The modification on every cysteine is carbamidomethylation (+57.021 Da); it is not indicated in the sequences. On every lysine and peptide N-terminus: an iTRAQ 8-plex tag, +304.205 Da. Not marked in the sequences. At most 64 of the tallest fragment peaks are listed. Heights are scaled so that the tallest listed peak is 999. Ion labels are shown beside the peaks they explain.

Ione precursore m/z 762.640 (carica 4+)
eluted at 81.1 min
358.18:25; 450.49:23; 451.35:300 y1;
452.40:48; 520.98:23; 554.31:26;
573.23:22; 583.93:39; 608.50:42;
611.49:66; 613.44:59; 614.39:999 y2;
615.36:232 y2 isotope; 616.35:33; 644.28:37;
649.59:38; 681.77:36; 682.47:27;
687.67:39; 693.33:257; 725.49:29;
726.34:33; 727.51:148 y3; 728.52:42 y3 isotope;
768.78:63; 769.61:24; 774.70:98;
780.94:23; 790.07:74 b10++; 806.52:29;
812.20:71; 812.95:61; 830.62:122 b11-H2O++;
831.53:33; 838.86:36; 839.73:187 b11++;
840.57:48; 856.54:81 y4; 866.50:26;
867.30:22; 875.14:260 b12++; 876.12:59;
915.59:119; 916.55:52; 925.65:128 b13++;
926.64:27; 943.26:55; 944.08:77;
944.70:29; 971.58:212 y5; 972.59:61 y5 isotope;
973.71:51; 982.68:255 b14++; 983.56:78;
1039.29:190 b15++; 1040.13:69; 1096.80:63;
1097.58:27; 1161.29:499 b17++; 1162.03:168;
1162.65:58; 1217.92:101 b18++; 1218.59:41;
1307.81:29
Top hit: FDRFNACFESVATNIDEIYK - 99%
Molecular formula: C123[13C]14H207N33[15N]2O41S | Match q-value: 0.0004 | Observed mass: 3046.531 Da

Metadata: This sample is of Rattus rattus origin. Rat INS-1E insulinoma cells were treated with palmitate or thapsigargin over a time course (0, 4, 16, 24 h) in biological duplicate, each set labelled with iTRAQ 8-plex. The study maps the beta-cell proteome response to lipotoxicity and ER stress. Experimental condition: material: INS-1E insulinoma cells; strain: INS-1E. Proteins were digested with trypsin. For these measurements the instrument was LTQ Orbitrap Velos and fragmentation was done by CID. MS2 resolution: low (0.5 m/z tolerance).